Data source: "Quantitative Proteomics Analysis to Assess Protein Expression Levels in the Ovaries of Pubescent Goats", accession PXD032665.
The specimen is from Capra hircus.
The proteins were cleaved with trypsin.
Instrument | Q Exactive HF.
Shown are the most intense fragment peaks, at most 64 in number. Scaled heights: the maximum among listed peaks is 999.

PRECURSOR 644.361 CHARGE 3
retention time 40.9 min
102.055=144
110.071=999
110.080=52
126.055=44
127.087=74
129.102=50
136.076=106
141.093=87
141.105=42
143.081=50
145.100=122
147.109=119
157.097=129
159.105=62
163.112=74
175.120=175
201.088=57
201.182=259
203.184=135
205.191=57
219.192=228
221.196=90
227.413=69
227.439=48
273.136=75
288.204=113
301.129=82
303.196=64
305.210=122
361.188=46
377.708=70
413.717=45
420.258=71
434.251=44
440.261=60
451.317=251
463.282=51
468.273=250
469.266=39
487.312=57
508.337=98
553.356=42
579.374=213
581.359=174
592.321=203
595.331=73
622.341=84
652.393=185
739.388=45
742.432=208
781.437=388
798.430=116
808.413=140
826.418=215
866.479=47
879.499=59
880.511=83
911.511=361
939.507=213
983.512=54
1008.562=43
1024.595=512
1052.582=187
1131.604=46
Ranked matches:
* (+304.21)-TE(+57.02)FSIIHYAGK(+304.21) - 0.55
Peak identities: y(1) = 451.317; y(2) = 508.337; y(3) = 579.374; y(4) = 742.432; y(5) = 879.499; b(2) = 592.321; b(3) = 739.388; b(4) = 826.418; b(5) = 939.507; b(6) = 1052.582; b(7)^2+ = 595.331; b(4)-18 = 808.413; a(4) = 798.430; a(5) = 911.511; a(6) = 1024.595; imm. H = 110.071; imm. Y = 136.076; whole tag = 305.210